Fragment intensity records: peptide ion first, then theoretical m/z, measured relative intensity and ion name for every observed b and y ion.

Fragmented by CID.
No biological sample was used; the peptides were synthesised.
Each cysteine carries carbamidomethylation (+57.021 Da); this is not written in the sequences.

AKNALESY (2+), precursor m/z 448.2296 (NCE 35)
182.081 : 0.394 = y1
200.139 : 0.121 = b2
269.113 : 0.939 = y2
314.182 : 0.045 = b3
357.693 : 0.091 = b7(2+)
385.219 : 0.212 = b4
398.156 : 0.470 = y3
412.711 : 0.106 = y7(2+)
498.303 : 0.758 = b5
511.240 : 0.212 = y4
627.346 : 1.000 = b6
696.320 : 0.167 = y6
714.378 : 0.439 = b7

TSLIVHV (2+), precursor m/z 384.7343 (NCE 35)
189.087 : 0.390 = b2
255.145 : 0.060 = y2
290.694 : 0.100 = y5(2+)
302.171 : 0.090 = b3
326.195 : 0.080 = b6(2+)
334.211 : 0.030 = y6(2+)
354.214 : 0.720 = y3
415.255 : 0.110 = b4
467.298 : 0.420 = y4
514.324 : 0.020 = b5
580.382 : 1.000 = y5
651.382 : 0.040 = b6
667.414 : 0.050 = y6

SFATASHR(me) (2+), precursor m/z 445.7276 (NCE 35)
189.135 : 0.170 = y1
235.108 : 0.500 = b2
242.635 : 0.050 = y4(2+)
293.159 : 0.100 = y5(2+)
306.145 : 0.230 = b3
326.194 : 0.120 = y2
328.677 : 0.800 = y6(2+)
402.212 : 0.340 = y7(2+)
407.193 : 0.170 = b4
413.226 : 0.910 = y3
478.230 : 0.060 = b5
484.263 : 0.540 = y4
565.262 : 0.030 = b6
585.310 : 0.730 = y5
656.347 : 1.000 = y6
702.321 : 0.110 = b7

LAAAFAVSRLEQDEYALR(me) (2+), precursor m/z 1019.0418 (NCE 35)
373.256 : 0.040 = y3
444.259 : 0.010 = b9(2+)
474.271 : 0.020 = b5
500.801 : 0.020 = b10(2+)
536.319 : 0.150 = y4
545.308 : 0.040 = b6
565.322 : 0.010 = b11(2+)
575.791 : 0.010 = y9(2+)
629.351 : 0.010 = b12(2+)
644.377 : 0.020 = b7
653.841 : 0.020 = y10(2+)
665.362 : 0.640 = y5
686.865 : 0.010 = b13(2+)
731.409 : 0.020 = b8
746.891 : 0.010 = y12(2+)
751.386 : 0.010 = b14(2+)
780.389 : 0.050 = y6
782.410 : 0.030 = y13(2+)
832.918 : 0.020 = b15(2+)
868.436 : 0.030 = b16(2+)
887.510 : 0.100 = b9
891.463 : 0.060 = y15(2+)
908.447 : 0.160 = y7
924.978 : 0.030 = b17(2+)
926.981 : 0.050 = y16(2+)
962.500 : 0.020 = y17(2+)
1000.594 : 0.300 = b10
1037.490 : 0.070 = y8
1129.636 : 0.280 = b11
1150.574 : 0.130 = y9
1257.695 : 0.090 = b12
1306.675 : 0.010 = y10
1372.722 : 1.000 = b13
1393.707 : 0.010 = y11
1501.765 : 0.190 = b14
1664.828 : 0.050 = b15
1735.865 : 0.070 = b16
1848.949 : 0.230 = b17